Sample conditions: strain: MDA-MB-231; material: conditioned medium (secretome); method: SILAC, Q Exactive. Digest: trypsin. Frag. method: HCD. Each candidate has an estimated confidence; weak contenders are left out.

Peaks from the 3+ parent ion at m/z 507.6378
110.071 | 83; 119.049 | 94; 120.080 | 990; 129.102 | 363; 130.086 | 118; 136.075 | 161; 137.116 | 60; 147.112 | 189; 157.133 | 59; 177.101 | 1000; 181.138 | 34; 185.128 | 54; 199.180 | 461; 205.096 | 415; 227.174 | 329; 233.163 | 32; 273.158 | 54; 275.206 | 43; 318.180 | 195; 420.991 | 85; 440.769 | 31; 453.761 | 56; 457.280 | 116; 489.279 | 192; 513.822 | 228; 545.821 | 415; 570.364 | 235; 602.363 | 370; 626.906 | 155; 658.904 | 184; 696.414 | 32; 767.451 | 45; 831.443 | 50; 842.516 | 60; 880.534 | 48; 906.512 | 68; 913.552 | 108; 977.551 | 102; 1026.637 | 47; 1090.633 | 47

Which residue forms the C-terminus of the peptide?
Lysine (K).

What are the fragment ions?
120.080: imm. F
129.102: y1-H2O
130.086: y1-NH3
147.112: y1
157.133: int(LA-CO)
177.101: a2
185.128: int(LA)
199.180: int(LL-CO)
205.096: b2
227.174: int(LL)
275.206: y2
318.180: b3
453.761: y7++
457.280: y8-CH4SO++
489.279: y8++
513.822: y9-CH4SO++
545.821: y9++
570.364: y10-CH4SO++
602.363: y10++
626.906: y11-CH4SO++
658.904: y11++
842.516: y7-CH4SO
906.512: y7
913.552: y8-CH4SO
977.551: y8
1026.637: y9-CH4SO
1090.633: y9

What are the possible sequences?
1. GFLLLASLRQM[+15.9949]KK: 0.99

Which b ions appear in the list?
b2 and b3.